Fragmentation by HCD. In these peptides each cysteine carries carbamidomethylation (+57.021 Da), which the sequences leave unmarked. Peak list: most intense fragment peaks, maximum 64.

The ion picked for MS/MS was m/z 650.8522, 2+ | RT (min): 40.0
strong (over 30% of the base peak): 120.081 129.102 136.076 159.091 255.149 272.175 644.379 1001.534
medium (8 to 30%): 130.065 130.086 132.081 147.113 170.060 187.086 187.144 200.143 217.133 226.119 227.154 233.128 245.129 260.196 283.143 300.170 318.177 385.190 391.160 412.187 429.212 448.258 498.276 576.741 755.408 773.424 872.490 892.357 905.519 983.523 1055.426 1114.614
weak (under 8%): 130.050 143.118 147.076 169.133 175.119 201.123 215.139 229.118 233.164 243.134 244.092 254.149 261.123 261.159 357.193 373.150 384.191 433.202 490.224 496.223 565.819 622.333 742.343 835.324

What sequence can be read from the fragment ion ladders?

Neutral mass 1299.690 Da (precursor m/z 650.8522, 2+).

y series, read from the C-terminus, starting from water plus a proton (19.018):
y1 147.113: +128.095 = K
y2 260.196: +113.083 = L/I
y4 448.258: +188.062 = a gap that could be G + M, or S + T
y6 644.379: +196.121 = a gap that could be P + V
y7 773.424: +129.045 = E
y8 872.490: +99.066 = V
y9 1001.534: +129.044 = E
y10 1114.614: +113.080 = L/I
The last y ion falls 186.08 short of MH+, which corresponds to W

From the N-terminus, the b series, with one proton (1.007) as its origin:
b2 300.170: +299.163 = a gap that could be L/I + W
b3 429.212: +129.042 = E

The steps fix WLEVE[196.121][188.062]LK, where a mass stands for residues that they leave open. L is written for L/I.

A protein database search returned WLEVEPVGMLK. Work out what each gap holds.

196.121: PV, 196.121 by calculation
188.062: GM, 188.062 by calculation
Calculated mass 1299.690 Da; observed 1299.690 Da.

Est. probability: 0.99
Marked peaks:
- y1-18, 129.102
- y1-17, 130.086
- y1, 147.113
- immonium W, 159.091
- EV-28 internal, 201.123
- LE-28 internal, 215.139
- EV internal, 229.118
- LE internal, 243.134
- PVG internal, 254.149
- y2, 260.196
- a2, 272.175
- b2, 300.170
- PVGM internal, 385.190
- b3, 429.212
- y4, 448.258
- PVGML internal, 498.276
- y6, 644.379
- y7-18, 755.408
- y7, 773.424
- y8, 872.490
- y9-18, 983.523
- y9, 1001.534
- y10, 1114.614